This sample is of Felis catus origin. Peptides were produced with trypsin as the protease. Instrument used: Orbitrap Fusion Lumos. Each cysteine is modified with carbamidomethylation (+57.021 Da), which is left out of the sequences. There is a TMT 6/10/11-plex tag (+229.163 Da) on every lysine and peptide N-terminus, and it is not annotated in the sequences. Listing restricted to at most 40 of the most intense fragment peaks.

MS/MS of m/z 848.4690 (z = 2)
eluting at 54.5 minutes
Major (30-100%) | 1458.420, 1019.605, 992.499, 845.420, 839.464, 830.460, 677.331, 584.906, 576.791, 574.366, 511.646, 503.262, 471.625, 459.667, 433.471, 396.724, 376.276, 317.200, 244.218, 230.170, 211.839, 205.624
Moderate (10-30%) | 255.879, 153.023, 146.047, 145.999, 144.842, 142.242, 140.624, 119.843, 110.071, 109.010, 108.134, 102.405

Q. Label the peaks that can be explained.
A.
ion	m/z
y1 +K	376.276
y8	1019.605
b1 +S	317.200
b3 +EG	503.262
b5 +SS	677.331
b7 +PA	845.420
b8 +F	992.499
parent-H2O(2+)	839.464
intact tag	230.170

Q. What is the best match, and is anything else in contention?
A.
1. SEGSSPAFAASVK (prob. 0.99)

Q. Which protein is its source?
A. Huntingtin (HTT, A0ABI7ZN57), residues 449 to 461.

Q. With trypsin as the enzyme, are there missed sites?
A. Missed sites: 0.